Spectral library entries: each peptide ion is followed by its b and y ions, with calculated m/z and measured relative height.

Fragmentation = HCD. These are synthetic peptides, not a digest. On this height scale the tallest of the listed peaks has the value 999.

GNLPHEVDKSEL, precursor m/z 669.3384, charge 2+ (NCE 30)
172.0717 539 b2
285.1557 180 b3
478.7378 260 y8^2+
527.2642 999 y9^2+
539.2698 100 b10^2+
583.8062 130 y10^2+
591.2985 100 y5
603.7911 320 b11^2+
648.3100 100 b6
690.3668 120 y6
747.3784 150 b7
819.4094 220 y7
862.4053 160 b8
956.4683 140 y8
990.5003 150 b9
1053.5211 400 y9

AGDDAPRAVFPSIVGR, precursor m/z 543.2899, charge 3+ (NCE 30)
129.0659 150 b2
232.1404 60 y2
244.0928 120 b3
314.6925 729 y6^2+
331.2088 130 y3
342.1590 30 b7^2+
359.1198 90 b4
377.6776 130 b8^2+
388.2267 90 y7^2+
427.2118 110 b9^2+
430.1569 50 b5
444.2929 160 y4
531.3250 440 y5
599.8564 440 y11^2+
628.3777 999 y6
635.3749 400 y12^2+
692.8884 380 y13^2+
750.4019 509 y14^2+
754.3478 170 b8
775.4461 140 y7
778.9126 659 y15^2+
853.4163 490 b9
1000.4847 360 b10

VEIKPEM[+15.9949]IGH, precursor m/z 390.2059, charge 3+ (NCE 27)
156.0768 280 y1
213.0982 160 y2
229.1183 260 b2
326.1823 60 y3
350.1602 180 y6^2+
414.2076 290 y7^2+
470.7497 290 y8^2+
473.2177 50 y4
535.2710 350 y9^2+
602.2603 30 y5
699.3130 999 y6
827.4080 60 y7

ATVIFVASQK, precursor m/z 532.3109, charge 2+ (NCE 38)
147.1128 175 y1
173.0921 375 b2
272.1605 162 b3
275.1714 250 y2
362.2034 737 y3
385.2445 50 b4
433.2405 762 y4
532.3090 587 y5
679.3774 999 y6
792.4614 462 y7
891.5298 125 y8

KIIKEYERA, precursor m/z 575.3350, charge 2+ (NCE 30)
242.1863 240 b2
246.1561 70 y2
355.2704 200 b3
375.1987 40 y3
398.2034 130 y6^2+
454.7455 270 y7^2+
483.3653 60 b4
511.2875 210 y8^2+
530.8111 60 b8^2+
538.2620 140 y4
667.3046 420 y5
795.3995 609 y6
904.5139 20 b7
908.4836 999 y7
1021.5677 270 y8

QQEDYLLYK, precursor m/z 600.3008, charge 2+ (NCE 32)
147.1128 509 y1
257.1244 70 b2
310.1761 999 y2
386.1670 10 b3
423.2602 509 y3
536.3442 290 y4
699.4076 260 y5
777.3414 20 b6
814.4345 270 y6
943.4771 380 y7
1053.4888 10 b8
1071.5356 30 y8

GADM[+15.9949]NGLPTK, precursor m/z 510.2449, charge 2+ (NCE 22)
129.0659 90 b2
147.1128 70 y1
244.0928 90 b3
248.1605 50 y2
345.2133 999 y3
388.7022 40 y7^2+
391.1282 60 b4
446.2157 360 y8^2+
458.2973 50 y4
481.7342 70 y9^2+
505.1711 30 b5
515.3188 100 y5
562.1926 20 b6
629.3617 130 y6
675.2767 260 b7
772.3294 20 b8
776.3971 80 y7
873.3771 40 b9
891.4241 150 y8

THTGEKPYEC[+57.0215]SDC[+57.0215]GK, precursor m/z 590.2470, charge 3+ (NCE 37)
147.1128 90 y1
204.1343 140 y2
239.1139 999 b2
340.1616 90 b3
364.1649 430 y3
397.1830 20 b4
479.1919 100 y4
526.2256 60 b5
558.2103 110 y9^2+
566.2239 180 y5
622.2578 100 y10^2+
654.3206 40 b6
715.2897 50 y12^2+
726.2545 310 y6
765.8136 140 y13^2+
855.2971 240 y7
1018.3605 210 y8
1115.4132 589 y9
1243.5082 20 y10

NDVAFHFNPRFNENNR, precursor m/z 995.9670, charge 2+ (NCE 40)
175.1190 400 y1
230.0771 999 b2
289.1619 80 y2
329.1456 909 b3
400.1827 430 b4
403.2048 280 y3
523.7599 40 y8^2+
532.2474 50 y4
547.2511 100 b5
580.7814 20 y9^2+
646.2903 100 y5
654.3156 60 y10^2+
684.3100 220 b6
722.8451 110 y11^2+
793.3588 180 y6
796.3793 40 y12^2+
831.3784 110 b7
831.8978 40 y13^2+
881.4321 340 y14^2+
945.4213 50 b8
1046.5126 50 y8
1307.6239 20 y10
1588.7291 20 b13
1816.8151 10 b15

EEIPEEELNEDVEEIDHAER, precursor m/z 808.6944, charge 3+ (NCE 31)
175.1190 150 y1
256.6324 30 y4^2+
259.0925 999 b2
304.1616 70 y2
370.6879 60 y6^2+
372.1765 90 b3
375.1987 70 y3
435.2092 50 y7^2+
499.7305 50 y8^2+
512.2576 340 y4
549.2647 80 y9^2+
598.2719 160 b5
627.2845 230 y5
728.3210 130 y12^2+
740.3686 150 y6
784.8630 90 y13^2+
849.3843 110 y14^2+
869.4112 190 y7
913.9056 160 y15^2+
978.4269 180 y16^2+
998.4537 270 y8
1026.9532 599 y17^2+
1083.4952 40 y18^2+
1097.5222 160 y9
1212.5491 160 y10
1341.5917 130 y11
1455.6346 180 y12

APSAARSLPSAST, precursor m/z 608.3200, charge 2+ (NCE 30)
120.0655 230 y1
169.0972 210 b2
207.0975 549 y2
256.1292 230 b3
278.1347 40 y3
327.1663 70 b4
365.1667 20 y4
377.7140 110 b8^2+
398.2034 20 b5
462.2195 649 y5
469.7563 410 b10^2+
505.2749 290 b11^2+
548.7909 180 b12^2+
554.3045 60 b6
572.8015 230 y12^2+
575.3035 20 y6
641.3365 80 b7
754.4206 999 b8
818.4366 40 y8
851.4734 10 b9
889.4738 90 y9
938.5054 290 b10
960.5109 80 y10
1009.5425 619 b11
1047.5430 300 y11
1096.5746 100 b12
1144.5957 20 y12

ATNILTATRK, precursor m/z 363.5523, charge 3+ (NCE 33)
147.1128 110 y1
173.0921 150 b2
238.1530 20 y4^2+
287.1350 90 b3
288.6768 60 y5^2+
303.2139 20 y2
345.2189 60 y6^2+
404.2616 150 y3
458.7823 10 y8^2+
475.2987 340 y4
576.3464 999 y5
689.4304 789 y6
802.5145 100 y7
916.5574 10 y8

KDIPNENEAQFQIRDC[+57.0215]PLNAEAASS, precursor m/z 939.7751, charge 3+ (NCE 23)
106.0499 41 y1
193.0819 530 y2
244.1292 20 b2
264.1190 163 y3
335.1561 122 y4
357.2133 204 b3
464.1987 122 y5
506.2407 61 b9^2+
535.2358 82 y6
570.2700 143 b10^2+
643.8042 143 b11^2+
649.2787 41 y7
697.3515 20 b6
707.8335 143 b12^2+
762.3629 143 y8
764.3755 184 b13^2+
766.3621 20 y14^2+
842.4261 184 b14^2+
859.4156 82 y9
899.9396 143 b15^2+
940.4371 897 b8
979.9549 999 b16^2+
1011.4742 41 b9
1028.4813 61 b17^2+
1085.0233 938 b18^2+
1139.5327 61 b10
1142.0448 755 b19^2+
1177.5634 530 b20^2+
1242.0846 632 b21^2+
1277.6031 306 b22^2+
1313.1217 347 b23^2+

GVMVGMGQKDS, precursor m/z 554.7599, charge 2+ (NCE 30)
106.0499 110 y1
157.0972 190 b2
221.0768 40 y2
288.1376 579 b3
349.1718 180 y3
387.2061 50 b4
411.1947 90 y8^2+
444.2275 40 b5
476.7150 80 y9^2+
477.2303 30 y4
502.2386 30 b10^2+
534.2518 230 y5
665.2923 150 y6
722.3138 999 y7
821.3822 370 y8
952.4227 200 y9